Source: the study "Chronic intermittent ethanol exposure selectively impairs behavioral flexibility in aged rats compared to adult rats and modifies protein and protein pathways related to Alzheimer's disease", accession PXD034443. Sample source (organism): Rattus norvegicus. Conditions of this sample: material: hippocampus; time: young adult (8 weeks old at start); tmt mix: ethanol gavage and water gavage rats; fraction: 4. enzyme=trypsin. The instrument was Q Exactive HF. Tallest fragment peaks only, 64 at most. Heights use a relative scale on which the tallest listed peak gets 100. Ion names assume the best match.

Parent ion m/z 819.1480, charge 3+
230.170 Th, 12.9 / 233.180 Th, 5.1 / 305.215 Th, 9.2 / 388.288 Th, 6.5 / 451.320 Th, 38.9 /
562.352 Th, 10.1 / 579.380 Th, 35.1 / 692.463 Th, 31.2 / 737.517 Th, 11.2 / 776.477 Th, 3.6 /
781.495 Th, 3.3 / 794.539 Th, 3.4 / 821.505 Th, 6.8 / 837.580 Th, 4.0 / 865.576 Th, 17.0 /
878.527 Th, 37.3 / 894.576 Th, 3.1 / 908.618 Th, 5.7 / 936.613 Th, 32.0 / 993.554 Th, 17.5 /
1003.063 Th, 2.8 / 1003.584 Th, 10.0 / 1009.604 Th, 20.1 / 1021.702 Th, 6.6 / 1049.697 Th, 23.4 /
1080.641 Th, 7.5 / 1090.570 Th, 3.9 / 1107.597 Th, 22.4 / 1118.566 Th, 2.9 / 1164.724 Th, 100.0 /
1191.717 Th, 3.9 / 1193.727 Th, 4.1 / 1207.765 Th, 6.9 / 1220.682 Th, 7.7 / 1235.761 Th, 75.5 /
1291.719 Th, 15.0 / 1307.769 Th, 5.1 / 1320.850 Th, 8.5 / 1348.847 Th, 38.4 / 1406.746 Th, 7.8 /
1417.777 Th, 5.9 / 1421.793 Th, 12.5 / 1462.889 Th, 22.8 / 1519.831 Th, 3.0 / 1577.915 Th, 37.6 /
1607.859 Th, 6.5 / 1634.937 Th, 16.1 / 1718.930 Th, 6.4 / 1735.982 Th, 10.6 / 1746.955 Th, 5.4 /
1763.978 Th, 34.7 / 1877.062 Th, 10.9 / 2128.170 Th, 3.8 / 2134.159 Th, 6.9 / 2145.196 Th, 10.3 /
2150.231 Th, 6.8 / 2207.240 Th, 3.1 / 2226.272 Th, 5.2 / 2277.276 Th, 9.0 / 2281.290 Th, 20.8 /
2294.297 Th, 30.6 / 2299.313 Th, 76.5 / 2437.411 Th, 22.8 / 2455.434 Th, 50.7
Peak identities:
y1 +K[+304.2071] 451.32
y2 +Q 579.38
y3 +L 692.46
y4 +E 821.51
y5 +G 878.53
y6 +D 993.55
y7 +N 1107.60
y8 +L 1220.68
y9 +A 1291.72
y10 +D 1406.75
y11 +I 1519.83
y14 +GAA 1718.93
b1 +[+304.2071]-K[+304.2071] 737.52
b2 +G 794.54
b3 +A 865.58
b4 +A 936.61
b5 +I 1049.70
b6 +D 1164.72
b7 +A 1235.76
b8 +L 1348.85
b9 +N 1462.89
b10 +D 1577.92
b11 +G 1634.94
b12 +E 1763.98
b13 +L 1877.06
b14 2+ +Q 1003.06
y2-NH3 562.35
y7-NH3 1090.57
b12-NH3 1746.96
a3 837.58
a4 908.62
a5 1021.70
a7 1207.77
a8 1320.85
a12 1735.98
parent 2455.43
intact tag 305.22
Match: [+304.2071]-K[+304.2071]GAAIDALNDGELQK[+304.2071]
How sure: 99%
PTMs: a TMTpro tag on the N-terminus, a TMTpro tag on K1 and a TMTpro tag on K15
Chemical formula: C89[13C]21H186N22[15N]6O33
Theoretical neutral mass: 2454.4264 Da
Bond coverage: 14 of 14
Measured neutral mass: 2454.422 Da